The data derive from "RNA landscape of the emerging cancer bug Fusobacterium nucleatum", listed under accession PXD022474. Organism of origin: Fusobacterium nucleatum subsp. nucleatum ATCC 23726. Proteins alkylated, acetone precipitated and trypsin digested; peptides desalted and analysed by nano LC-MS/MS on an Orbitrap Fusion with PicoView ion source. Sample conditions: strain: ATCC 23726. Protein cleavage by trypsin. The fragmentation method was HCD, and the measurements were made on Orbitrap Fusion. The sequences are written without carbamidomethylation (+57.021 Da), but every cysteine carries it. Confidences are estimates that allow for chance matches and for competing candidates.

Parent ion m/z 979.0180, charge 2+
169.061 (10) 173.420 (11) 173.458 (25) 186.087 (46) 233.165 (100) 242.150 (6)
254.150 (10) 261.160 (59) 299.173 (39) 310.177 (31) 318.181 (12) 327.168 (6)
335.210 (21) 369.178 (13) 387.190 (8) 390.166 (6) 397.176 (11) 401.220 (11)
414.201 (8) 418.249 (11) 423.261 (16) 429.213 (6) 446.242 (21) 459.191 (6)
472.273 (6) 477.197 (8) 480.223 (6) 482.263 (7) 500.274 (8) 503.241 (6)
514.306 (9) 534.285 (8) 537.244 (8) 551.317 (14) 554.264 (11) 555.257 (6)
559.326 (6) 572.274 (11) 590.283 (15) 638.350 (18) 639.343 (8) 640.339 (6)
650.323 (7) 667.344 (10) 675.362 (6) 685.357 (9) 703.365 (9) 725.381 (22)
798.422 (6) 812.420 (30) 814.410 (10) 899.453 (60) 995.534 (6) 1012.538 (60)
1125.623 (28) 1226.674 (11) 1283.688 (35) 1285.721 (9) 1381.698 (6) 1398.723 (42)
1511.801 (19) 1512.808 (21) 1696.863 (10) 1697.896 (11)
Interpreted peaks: 310.177 (y2 +YK) | 423.261 (y3 +I) | 551.317 (y4 +Q) | 638.350 (y5 +S) | 725.381 (y6 +S) | 812.420 (y7 +S) | 899.453 (y8 +S) | 1012.538 (y9 +L) | 1125.623 (y10 +I) | 1226.674 (y11 +T) | 1283.688 (y12 +G) | 1398.723 (y13 +D) | 1511.801 (y14 +L) | 1696.863 (y16 +GQ) | 261.160 (b2 +FI) | 318.181 (b3 +G) | 446.242 (b4 +Q) | 559.326 (b5 +L) | 534.285 (y4-NH3) | 1381.698 (y13-NH3) | 429.213 (b4-NH3) | 814.410 (b8-H2O) | 233.165 (a2) | 418.249 (a4) | 186.087 (int GQ) | 242.150 (int QL) | 299.173 (int IGQ) | 387.190 (int LDGT) | 390.166 (int SSSQ) | 414.201 (int GQLD) | 1512.808 (y14 isotope)
Top hit: FIGQLDGTILSSSSQIYK
Conf.: 99%
Elemental formula: C88H141N21O29
Bond coverage: 15 of 17
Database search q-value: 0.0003
Protein match: ABC transporter, solute-binding protein (HMPREF0397_0709, D5RBX4)
Residues whose order the peaks leave open: F1-I2, Y17-K18